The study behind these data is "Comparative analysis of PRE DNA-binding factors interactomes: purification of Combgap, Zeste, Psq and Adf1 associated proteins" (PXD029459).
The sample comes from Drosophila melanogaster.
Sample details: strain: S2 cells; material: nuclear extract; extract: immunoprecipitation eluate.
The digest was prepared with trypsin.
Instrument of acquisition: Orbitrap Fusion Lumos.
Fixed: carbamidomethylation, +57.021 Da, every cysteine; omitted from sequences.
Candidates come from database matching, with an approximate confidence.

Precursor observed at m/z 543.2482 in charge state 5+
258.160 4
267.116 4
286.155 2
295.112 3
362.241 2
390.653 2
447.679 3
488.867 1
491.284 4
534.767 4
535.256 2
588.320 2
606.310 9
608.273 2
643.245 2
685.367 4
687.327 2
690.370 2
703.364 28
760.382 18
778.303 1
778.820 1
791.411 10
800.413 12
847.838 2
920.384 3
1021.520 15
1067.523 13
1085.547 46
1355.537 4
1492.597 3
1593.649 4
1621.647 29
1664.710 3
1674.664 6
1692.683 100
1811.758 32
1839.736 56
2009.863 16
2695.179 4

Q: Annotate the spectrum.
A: 362.241: y3 +SKK | 491.284: y4 +E | 606.310: y5 +D | 703.364: y6 +P | 760.382: y7 +G | 643.245: b6 | 390.653: b7++ +H | 447.679: b8++ +N | 1355.537: b12 | 1492.597: b13 +H | 1621.647: b14 +E | 1692.683: b15 +A | 1839.736: b16 +F | 920.384: b16++ | 2009.863: b18 +LG | 1674.664: b15-H2O | 1593.649: a14 | 1811.758: a16

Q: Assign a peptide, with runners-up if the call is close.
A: HFDGGEHNAQFDHEAFLGPDESKK
Reliability: 99%